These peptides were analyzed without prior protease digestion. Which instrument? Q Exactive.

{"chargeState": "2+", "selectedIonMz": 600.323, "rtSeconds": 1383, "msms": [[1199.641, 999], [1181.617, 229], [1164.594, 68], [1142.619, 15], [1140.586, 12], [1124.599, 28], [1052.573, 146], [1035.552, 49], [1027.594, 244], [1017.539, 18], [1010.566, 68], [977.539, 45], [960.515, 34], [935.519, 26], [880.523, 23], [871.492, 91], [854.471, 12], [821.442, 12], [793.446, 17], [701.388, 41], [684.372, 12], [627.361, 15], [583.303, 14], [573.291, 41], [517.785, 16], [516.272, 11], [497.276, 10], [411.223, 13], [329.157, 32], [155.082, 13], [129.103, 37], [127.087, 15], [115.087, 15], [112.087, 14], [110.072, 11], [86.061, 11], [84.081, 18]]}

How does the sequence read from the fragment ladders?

Charge 2+ and m/z 600.323 put the neutral mass of the precursor at 1198.631 Da.

y ladder from the C-terminus, baseline water + proton = 19.018:
y ion 516.272: +497.254 = a gap of unknown composition
y ion 573.291: +57.019 = G
y ion 701.388: +128.097 = K
y ion 871.492: +170.104 = perhaps A + V, or G + L/I (order unknown)
y ion 1027.594: +156.102 = R
y ion 1142.619: +115.025 = D
From the final y ion to the full peptide (MH+): 57.02 = G

b series | from N-terminus | start H+ (1.007):
b ion 329.157: +328.150 = a gap of unknown composition
b ion 627.361: +298.204 = a gap of unknown composition
b ion 684.372: +57.011 = G
b ion 821.442: +137.070 = H
b ion 977.539: +156.097 = R
From the last b ion to the whole peptide (MH+ - H2O): 204.09 = perhaps F + G (order unknown)

These singly charged ions give only part of the sequence: GDR{170.104}KGHR{204.09}.

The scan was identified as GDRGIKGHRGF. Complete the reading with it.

Gap 170.104 -> GI (170.106)
Gap 204.09 -> GF (204.090)
Calculated mass 1198.632 Da; observed 1198.631 Da.

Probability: 0.99
Annotated peaks: p at 1199.641, y9 at 1027.594, y8 at 871.492, y9-NH3 at 1010.566, b9 at 977.539, y6 at 701.388, y5 at 573.291, b9-NH3 at 960.515, b3 at 329.157, y10-H2O at 1124.599, b10-NH3 at 1017.539, imm(K-NH3) at 84.081, a8 at 793.446, b10++ at 517.785, y10 at 1142.619, b6 at 627.361, imm(R-NH3) at 112.087, b8++ at 411.223, b7 at 684.372, b8 at 821.442, y8-NH3 at 854.471, imm(H) at 110.072, y4 at 516.272